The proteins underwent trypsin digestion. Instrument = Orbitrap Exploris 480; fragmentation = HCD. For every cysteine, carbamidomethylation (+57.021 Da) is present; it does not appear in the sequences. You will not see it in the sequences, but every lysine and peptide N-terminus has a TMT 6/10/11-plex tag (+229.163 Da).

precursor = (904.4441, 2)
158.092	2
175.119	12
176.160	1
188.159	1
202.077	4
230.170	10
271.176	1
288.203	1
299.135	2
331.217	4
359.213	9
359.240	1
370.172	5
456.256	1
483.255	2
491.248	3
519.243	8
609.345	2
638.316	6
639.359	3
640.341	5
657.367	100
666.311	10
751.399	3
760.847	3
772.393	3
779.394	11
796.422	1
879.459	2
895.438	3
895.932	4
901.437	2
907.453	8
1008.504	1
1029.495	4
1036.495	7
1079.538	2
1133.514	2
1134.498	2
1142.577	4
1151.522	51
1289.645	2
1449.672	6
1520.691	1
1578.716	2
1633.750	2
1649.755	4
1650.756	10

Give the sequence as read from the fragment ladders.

In neutral form, the 2+ precursor at m/z 904.4441 has a mass of 1806.874 Da.

For the y series, read from the C-terminus and start from water plus a proton (19.018):
y1 175.119: +156.101 = R
y2 288.203: +113.084 = L/I
y3 359.240: +71.037 = A
y? 657.367: +298.127 = an unassigned stretch
y? 772.393: +115.026 = D
y? 901.437: +129.044 = E
y? 1029.495: +128.058 = Q
y? 1142.577: +113.082 = L/I
y? 1289.645: +147.068 = F
MH+ - last y ion: 518.24 = perhaps C(+57.02) + E, after taking off the terminal +229.16 (order unknown)

Start at 1.007 (a proton) and follow the b series from the N-terminus:
b1 359.213: +358.206 = E with the terminal +229.16
b2 519.243: +160.030 = C(+57.02)
b3 666.311: +147.068 = F
b4 779.394: +113.083 = L/I
b5 907.453: +128.059 = Q
b6 1036.495: +129.042 = E
b7 1151.522: +115.027 = D
b? 1520.691: +369.169 = an unassigned stretch
Last b ion to MH+ minus water: 269.18 = perhaps L/I + R (order unknown)

These singly charged ions give only part of the sequence: ECFLQED[gap 298.127]ALR. Leu and Ile weigh the same, so both are written L.

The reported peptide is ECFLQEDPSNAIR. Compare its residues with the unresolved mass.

298.127 Da is PSN, whose residues add up to 298.128.
Its calculated mass is 1806.877 Da, and the precursor gives 1806.874.

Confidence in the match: confident, 99%
Peaks accounted for: y_1-NH3 (158.092); y_1 (175.119); intact tag (230.170); y_2-NH3 (271.176); y_2 (288.203); internal PSN (299.135); a_1 (331.217); b_1 (359.213); y_3 (359.240); internal PSNA (370.172); y_4-NH3 (456.256); internal PSNAI (483.255); a_2 (491.248); b_2 (519.243); a_3 (638.316); y_6-H2O (639.359); y_6-NH3 (640.341); y_6 (657.367); b_3 (666.311); a_4 (751.399); y_7 (772.393); b_4 (779.394); a_5 (879.459); prec-H2O(2+) (895.438); prec-NH3(2+) (895.932); y_8 (901.437); b_5 (907.453); a_6 (1008.504); y_9 (1029.495); b_6 (1036.495); b_7-H2O (1133.514); b_7-NH3 (1134.498); y_10 (1142.577); b_7 (1151.522); y_11 (1289.645); b_11 (1520.691)